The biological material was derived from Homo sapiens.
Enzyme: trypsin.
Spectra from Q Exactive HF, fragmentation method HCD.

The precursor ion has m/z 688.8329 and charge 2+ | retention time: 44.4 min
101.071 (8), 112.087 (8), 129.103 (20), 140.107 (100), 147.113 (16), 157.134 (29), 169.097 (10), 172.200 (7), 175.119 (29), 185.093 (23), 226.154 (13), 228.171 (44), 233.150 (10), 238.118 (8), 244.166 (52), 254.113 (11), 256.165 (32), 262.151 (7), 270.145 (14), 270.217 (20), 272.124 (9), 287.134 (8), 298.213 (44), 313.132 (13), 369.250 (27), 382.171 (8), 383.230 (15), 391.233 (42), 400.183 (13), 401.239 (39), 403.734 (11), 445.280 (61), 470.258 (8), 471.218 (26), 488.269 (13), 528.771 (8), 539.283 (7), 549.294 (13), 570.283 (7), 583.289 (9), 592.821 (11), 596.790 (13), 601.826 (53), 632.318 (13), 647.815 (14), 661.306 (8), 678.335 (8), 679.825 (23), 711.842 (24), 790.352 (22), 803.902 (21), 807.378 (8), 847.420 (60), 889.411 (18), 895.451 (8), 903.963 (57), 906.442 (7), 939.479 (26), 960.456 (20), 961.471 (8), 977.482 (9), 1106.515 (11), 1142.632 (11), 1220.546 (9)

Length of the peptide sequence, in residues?
12 residues long.

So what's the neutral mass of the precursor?
Taking the proton mass 1.00728 off the m/z and then multiplying by 2 gives 1375.651 Da.

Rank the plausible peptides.
(ac)-AASQAVEEMRSR - 99%

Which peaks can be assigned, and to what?
101.07 [Imm-Q]; 112.09 [Imm-R-17]; 175.12 [y1]; 185.09 [b2]; 254.11 [b3-18]; 262.15 [y2]; 272.12 [b3]; 287.13 [int ASQ]; 382.17 [b4-18]; 400.18 [b4]; 471.22 [b5]; 549.29 [y4]; 570.28 [b6]; 596.79 [y10^2]; 661.31 [y5-17]; 678.34 [y5]; 679.83 [precursor-18^2]; 790.35 [y6-17]; 807.38 [y6]; 889.41 [y7-17]; 906.44 [y7]; 960.46 [y8-17]; 977.48 [y8]

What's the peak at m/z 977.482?
The m/z 977.482 peak is y8, meaning the last 8 residues (AVEEMRSR), charge 1+.

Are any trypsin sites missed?
1; cleavage was missed after R10.